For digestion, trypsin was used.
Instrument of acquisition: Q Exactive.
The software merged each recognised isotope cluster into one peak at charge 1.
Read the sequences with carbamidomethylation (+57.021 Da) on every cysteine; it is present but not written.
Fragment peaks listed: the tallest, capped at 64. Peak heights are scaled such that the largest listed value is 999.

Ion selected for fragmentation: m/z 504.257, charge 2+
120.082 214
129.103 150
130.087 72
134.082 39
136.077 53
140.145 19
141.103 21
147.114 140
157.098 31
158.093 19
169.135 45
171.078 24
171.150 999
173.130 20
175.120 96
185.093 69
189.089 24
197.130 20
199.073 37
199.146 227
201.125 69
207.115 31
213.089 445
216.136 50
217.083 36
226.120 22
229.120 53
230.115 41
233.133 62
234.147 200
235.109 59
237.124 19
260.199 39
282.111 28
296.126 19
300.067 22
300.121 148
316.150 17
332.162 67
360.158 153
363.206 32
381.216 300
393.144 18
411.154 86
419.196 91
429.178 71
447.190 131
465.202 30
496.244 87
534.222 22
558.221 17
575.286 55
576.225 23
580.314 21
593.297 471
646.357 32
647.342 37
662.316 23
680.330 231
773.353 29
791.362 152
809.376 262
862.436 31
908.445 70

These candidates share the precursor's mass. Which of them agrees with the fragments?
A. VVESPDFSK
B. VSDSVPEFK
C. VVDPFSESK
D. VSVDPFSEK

Candidate A, VVESPDFSK.

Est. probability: 0.99
Fragment assignments: imm(F) = 120.08, y1-H2O = 129.10, y1-NH3 = 130.09, y1 = 147.11, int SP-CO = 157.10, a2 = 171.15, int SP = 185.09, int ES-CO = 189.09, int ES-H2O = 199.07, b2 = 199.15, int VE-CO = 201.13, int FS-CO = 207.12, int PD = 213.09, y2-H2O = 216.14, int ES = 217.08, int VE = 229.12, y2 = 234.15, int FS = 235.11, int SPD-H2O = 282.11, int SPD = 300.12, int VES = 316.15, int PDF = 360.16, y3-H2O = 363.21, y3 = 381.22, int SPDF = 447.19, y4 = 496.24, y5-H2O = 575.29, y5 = 593.30, y6-H2O = 662.32, y6 = 680.33, y7-H2O = 791.36, y7 = 809.38, y8 = 908.45